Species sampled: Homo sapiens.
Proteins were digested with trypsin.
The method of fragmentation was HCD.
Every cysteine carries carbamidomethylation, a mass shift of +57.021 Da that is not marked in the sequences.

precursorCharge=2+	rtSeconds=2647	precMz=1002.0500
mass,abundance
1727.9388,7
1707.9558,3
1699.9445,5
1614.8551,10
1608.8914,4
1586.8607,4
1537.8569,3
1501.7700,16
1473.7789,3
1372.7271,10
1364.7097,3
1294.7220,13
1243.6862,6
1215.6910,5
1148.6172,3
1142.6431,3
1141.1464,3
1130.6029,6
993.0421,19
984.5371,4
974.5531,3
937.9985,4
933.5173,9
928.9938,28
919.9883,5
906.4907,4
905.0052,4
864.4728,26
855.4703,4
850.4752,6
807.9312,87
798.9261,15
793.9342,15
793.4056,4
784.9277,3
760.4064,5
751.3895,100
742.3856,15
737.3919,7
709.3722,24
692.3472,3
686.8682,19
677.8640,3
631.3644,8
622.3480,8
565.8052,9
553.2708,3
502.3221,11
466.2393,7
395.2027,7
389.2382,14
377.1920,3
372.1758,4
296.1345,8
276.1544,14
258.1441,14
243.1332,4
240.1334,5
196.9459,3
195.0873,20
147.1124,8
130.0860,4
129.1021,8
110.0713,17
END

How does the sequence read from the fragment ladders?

Neutral precursor mass: 2002.085 Da, from m/z 1002.0500 at charge 2+.

From the C-terminus, the y series, with water plus one proton (19.018) as its origin:
y1 147.1124: +128.0946 = K
y2 276.1544: +129.0420 = E
y3 389.2382: +113.0838 = L/I
y4 502.3221: +113.0839 = L/I
y5 631.3644: +129.0423 = E
y6 760.4064: +129.0420 = E
y ion 1294.7220: +534.3156 = a gap (residues unknown)
y ion 1537.8569: +243.1349 = possibly D + K, or R + S
y ion 1608.8914: +71.0345 = A
y ion 1707.9558: +99.0644 = V
From the end of the y ladder to the whole peptide (MH+): 295.14 = a gap (residues unknown)

b ladder as read from the N-terminus, with a proton (1.007) as the base:
b2 195.0873: +194.0800 = possibly G + H
b3 296.1345: +101.0472 = T
b4 395.2027: +99.0682 = V
b5 466.2393: +71.0366 = A
b6 553.2708: +87.0315 = S
b7 709.3722: +156.1014 = R
b ion 1130.6029: +421.2307 = a gap (residues unknown)
b ion 1243.6862: +113.0833 = L/I
b ion 1372.7271: +129.0409 = E
b ion 1501.7700: +129.0429 = E
b ion 1614.8551: +113.0851 = L/I
b ion 1727.9388: +113.0837 = L/I
MH+ minus water minus the last b ion: 257.14 = possibly E + K, or R + T

Putting the steps together: [gap 194.0800]TVASR[gap 421.2307]LEELLEK. This is not a full sequence. Any L could be I.

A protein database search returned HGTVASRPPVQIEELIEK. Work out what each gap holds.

194.0800: HG, 194.080 by calculation
421.2307: PPVQ, 421.233 by calculation
Calculated mass 2002.085 Da; observed 2002.085 Da.

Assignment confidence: 99%
Marked peaks: {"immonium H": 110.0713, "y1-H2O": 129.1021, "y1-NH3": 130.0860, "y1": 147.1124, "b2": 195.0873, "IE internal": 243.1332, "y2-H2O": 258.1441, "y2": 276.1544, "b3": 296.1345, "IEE internal": 372.1758, "b4-H2O": 377.1920, "y3": 389.2382, "b4": 395.2027, "b5": 466.2393, "y4": 502.3221, "b6": 553.2708, "b11^2+": 565.8052, "b12^2+": 622.3480, "y5": 631.3644, "b13-H2O^2+": 677.8640, "b13^2+": 686.8682, "b7-NH3": 692.3472, "b7": 709.3722, "b14^2+": 751.3895, "y6": 760.4064, "b15-H2O^2+": 798.9261, "b15^2+": 807.9312, "b16^2+": 864.4728, "y16^2+": 905.0052, "b17-H2O^2+": 919.9883, "b17^2+": 928.9938, "y17^2+": 933.5173, "b10-H2O": 984.5371, "prec-H2O^2+": 993.0421, "b11": 1130.6029, "a12": 1215.6910, "b12": 1243.6862, "y11": 1294.7220, "b13": 1372.7271, "a14": 1473.7789, "b14": 1501.7700, "y13": 1537.8569, "a15": 1586.8607, "y14": 1608.8914, "b15": 1614.8551, "a16": 1699.9445, "y15": 1707.9558, "b16": 1727.9388}